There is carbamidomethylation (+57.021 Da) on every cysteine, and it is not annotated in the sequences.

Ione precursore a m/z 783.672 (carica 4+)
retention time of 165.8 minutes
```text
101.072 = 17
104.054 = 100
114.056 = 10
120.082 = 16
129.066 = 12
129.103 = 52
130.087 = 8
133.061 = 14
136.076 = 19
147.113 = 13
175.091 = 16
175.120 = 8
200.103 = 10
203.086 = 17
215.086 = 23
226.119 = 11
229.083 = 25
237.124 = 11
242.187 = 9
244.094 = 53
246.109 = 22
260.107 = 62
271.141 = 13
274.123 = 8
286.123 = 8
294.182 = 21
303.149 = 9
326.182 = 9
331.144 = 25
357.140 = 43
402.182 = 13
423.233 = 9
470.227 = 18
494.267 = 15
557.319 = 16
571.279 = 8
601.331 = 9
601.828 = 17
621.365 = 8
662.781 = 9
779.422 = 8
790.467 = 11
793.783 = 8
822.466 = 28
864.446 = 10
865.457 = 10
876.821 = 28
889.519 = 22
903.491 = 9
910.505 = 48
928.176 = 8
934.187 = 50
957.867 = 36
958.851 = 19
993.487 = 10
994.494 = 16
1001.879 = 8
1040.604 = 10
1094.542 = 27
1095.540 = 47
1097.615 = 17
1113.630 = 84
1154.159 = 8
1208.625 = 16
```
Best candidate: GAMAATYSALNSSKPTPQLKPIESSILAQR selected as M+1
Confidence: fairly confident, 85%
Molecular formula: C136H228N38O44S; Calculated mass: 3129.6492 Da; Protein match: Ribosomal protein S6 kinase alpha-1 (RPS6KA1, Q15418)
Peaks accounted for:
104.054 M immonium
1113.630 y10
260.107 b3
934.187 y26(3+)
910.505 y25(3+)
957.867 y27(3+)
822.466 y23(3+)
876.821 y24(3+)
331.144 b4
889.519 y16(2+)
136.076 Y immonium
1097.615 y20(2+)
203.086 internal-AM
101.072 a2
175.091 internal-AM-CO
557.319 y10(2+)
402.182 b5
129.066 b2
790.467 y14(2+)
226.119 internal-PQ
200.103 internal-AQ
1040.604 y19(2+)
303.149 a4
242.187 internal-LK
903.491 y8
274.123 internal-AMA
175.120 y1
621.365 y11(2+)
1154.159 y21(2+)

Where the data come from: In terms of species, the sample is from Homo sapiens. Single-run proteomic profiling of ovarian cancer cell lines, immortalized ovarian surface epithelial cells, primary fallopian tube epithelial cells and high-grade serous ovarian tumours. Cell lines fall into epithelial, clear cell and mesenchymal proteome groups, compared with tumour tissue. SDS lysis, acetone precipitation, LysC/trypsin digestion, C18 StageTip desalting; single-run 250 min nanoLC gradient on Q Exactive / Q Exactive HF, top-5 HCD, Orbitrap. The digesting enzyme was trypsin. The fragments were produced by HCD.